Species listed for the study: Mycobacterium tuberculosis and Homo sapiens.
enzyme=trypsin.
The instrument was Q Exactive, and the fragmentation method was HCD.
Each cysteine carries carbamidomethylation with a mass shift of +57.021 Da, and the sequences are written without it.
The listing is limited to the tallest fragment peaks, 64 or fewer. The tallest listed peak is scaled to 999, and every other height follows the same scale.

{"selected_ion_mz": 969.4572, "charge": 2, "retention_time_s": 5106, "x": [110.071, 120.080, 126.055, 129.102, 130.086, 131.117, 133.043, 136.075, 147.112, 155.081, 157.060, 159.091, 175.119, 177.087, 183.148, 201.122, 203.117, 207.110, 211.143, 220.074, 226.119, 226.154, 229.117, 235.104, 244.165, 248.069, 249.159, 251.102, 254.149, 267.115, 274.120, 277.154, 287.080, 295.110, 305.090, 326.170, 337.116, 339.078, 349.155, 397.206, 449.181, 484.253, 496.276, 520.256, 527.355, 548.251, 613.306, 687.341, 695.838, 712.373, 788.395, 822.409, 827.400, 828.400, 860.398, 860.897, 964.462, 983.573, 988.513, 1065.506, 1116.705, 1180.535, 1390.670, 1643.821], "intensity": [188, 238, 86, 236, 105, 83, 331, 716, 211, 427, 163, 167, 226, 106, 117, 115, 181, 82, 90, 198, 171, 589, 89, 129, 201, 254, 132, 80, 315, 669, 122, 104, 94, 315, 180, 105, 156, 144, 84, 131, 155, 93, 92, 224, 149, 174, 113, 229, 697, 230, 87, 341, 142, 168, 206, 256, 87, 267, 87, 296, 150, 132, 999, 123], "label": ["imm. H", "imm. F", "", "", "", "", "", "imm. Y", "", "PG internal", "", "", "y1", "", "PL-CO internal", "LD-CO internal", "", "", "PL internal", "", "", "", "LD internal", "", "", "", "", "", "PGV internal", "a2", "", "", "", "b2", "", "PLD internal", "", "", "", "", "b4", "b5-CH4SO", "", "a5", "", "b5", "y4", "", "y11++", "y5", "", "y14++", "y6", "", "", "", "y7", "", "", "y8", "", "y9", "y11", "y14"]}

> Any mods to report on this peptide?
Yes, it is modified: oxidation on M1.

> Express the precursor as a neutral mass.
The m/z less the proton mass (1.00728), all multiplied by 2, is 1936.900 Da.

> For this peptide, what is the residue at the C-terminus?
Arginine, written R.

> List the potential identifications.
M(+15.99)FPGVPLDTHDVFQYR - 0.99

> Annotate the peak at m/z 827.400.
Ion y6 is the peak at m/z 827.400: the last 6 residues (DVFQYR), charge 1+.

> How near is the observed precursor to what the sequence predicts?
We calculate m/z 969.4644, so the error is -7.4 ppm.